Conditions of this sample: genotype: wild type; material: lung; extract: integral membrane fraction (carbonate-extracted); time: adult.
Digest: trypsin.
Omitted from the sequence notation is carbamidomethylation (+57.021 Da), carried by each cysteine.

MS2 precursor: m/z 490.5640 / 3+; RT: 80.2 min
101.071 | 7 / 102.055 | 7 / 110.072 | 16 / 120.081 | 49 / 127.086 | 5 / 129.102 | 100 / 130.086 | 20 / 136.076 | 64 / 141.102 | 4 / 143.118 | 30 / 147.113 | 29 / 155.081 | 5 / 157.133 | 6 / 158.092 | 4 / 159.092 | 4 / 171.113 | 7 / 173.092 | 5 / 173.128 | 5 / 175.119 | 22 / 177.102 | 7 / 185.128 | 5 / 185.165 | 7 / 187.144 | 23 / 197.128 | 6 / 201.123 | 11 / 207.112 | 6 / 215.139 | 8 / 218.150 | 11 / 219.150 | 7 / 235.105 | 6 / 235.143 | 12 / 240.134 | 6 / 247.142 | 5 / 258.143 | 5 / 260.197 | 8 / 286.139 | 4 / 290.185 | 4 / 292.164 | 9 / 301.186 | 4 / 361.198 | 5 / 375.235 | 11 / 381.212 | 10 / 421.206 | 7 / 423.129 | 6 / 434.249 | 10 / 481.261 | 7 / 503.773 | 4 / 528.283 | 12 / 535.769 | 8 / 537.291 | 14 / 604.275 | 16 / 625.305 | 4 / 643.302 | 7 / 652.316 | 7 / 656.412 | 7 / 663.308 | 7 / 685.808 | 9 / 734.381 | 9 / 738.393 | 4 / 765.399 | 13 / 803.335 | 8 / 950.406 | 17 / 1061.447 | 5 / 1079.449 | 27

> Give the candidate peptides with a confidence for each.
VYKEFCDFYAK
How sure: 99%

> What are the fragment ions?
147.113: y1, 218.150: y2, 381.212: y3, 528.283: y4, 643.302: y5, 803.335: y6, 950.406: y7, 1079.449: y8, 604.275: y9 2+, 685.808: y10 2+, 129.102: y1-H2O, 130.086: y1-NH3, 201.123: y2-NH3, 1061.447: y8-H2O, 235.143: a2, 240.134: int. KE-H2O, 258.143: int. KE, 292.164: int. YK, 421.206: int. YKE, 423.129: int. FCD, 102.055: immonium E, 120.081: immonium F, 136.076: immonium Y